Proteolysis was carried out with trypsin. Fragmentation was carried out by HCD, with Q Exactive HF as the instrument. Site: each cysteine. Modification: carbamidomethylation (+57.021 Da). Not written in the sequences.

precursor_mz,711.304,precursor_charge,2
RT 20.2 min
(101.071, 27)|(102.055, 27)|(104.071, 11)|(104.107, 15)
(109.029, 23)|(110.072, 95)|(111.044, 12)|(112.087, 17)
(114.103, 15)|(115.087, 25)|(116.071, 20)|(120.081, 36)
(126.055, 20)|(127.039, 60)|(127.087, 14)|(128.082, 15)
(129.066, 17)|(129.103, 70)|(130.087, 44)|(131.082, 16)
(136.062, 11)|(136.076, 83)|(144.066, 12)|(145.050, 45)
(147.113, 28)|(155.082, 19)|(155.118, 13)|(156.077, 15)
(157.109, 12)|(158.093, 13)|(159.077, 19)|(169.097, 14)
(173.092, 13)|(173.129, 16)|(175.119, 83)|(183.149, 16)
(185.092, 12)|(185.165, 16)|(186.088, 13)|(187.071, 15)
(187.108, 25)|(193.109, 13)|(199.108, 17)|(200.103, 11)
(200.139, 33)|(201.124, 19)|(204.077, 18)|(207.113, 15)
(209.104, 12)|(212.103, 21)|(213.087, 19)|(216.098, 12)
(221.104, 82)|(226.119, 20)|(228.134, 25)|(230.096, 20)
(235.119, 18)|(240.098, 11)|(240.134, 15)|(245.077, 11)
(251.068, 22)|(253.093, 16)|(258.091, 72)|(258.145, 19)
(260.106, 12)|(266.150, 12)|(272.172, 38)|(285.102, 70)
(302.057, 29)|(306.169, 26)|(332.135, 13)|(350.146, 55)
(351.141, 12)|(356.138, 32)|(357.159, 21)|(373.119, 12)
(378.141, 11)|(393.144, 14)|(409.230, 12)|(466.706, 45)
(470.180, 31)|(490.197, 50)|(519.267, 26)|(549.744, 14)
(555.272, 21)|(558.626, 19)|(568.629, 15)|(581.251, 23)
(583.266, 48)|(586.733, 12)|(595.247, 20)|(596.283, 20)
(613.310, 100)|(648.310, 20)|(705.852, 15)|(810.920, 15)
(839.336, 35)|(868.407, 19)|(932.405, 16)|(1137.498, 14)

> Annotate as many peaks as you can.
y3: 393.144
y4: 490.197
y7: 839.336
y10: 1137.498
b2: 285.102
b3: 356.138
b4: 470.180
b5: 583.266
b8: 932.405
b8(2+): 466.706
b10(2+): 595.247
b2-64: 221.104
b5-64: 519.267
b8-64: 868.407
b10-17(2+): 586.733
a5: 555.272
Imm-H: 110.072

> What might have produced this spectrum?
M[Oxidation]HANLPHDPCVD
Conf.: 99%

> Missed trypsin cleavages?
None.

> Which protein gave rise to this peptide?
Beta-amylase (CFC21_099966, A0A9R1M024, Triticum aestivum), residues 452 to 463; it is shared, with other genes numbering 5.

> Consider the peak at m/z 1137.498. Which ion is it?
The ion y10 gives the peak at m/z 1137.498; it corresponds to the last 10 residues (ANLPHDPCVD), charge 1+.